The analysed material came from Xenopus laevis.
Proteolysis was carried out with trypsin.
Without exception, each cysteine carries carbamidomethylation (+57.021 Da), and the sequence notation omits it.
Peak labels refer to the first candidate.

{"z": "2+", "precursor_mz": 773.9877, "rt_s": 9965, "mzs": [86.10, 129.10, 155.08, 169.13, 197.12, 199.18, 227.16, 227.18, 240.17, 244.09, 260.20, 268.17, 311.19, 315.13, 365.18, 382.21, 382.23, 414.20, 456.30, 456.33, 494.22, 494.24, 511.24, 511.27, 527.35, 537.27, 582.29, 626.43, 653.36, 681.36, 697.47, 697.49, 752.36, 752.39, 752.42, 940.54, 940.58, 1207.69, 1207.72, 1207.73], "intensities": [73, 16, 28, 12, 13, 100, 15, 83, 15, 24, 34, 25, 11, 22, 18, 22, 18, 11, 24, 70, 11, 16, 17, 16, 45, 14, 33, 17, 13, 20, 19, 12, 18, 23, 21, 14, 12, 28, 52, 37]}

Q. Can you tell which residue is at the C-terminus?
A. Lysine, written K.

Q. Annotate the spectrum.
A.
y2: 260.20
y4: 456.33
y5: 527.35
y6: 626.43
y7: 697.47
y9: 940.54
y12: 1207.72
b2: 227.18
y1-H2O: 129.10
a2: 199.18
int. PG: 155.08
int. IPG: 268.17
int. NEA: 315.13
int. PGIN: 382.21
int. GINE: 414.20
int. PGINEA: 582.29
imm L/I: 86.10

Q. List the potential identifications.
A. ILIPGINEAVAPVLK
How sure: confident, 99%

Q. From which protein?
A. Cytosolic non-specific dipeptidase (cndp2.L, Q6DJK5), residues 257 to 271 (shared; other genes: 3).

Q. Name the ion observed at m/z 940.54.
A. The signal at m/z 940.54 corresponds to y9, namely the last 9 residues (NEAVAPVLK), charge 1+.

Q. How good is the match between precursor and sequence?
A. Calc. m/z 773.9820, error +7.4 ppm.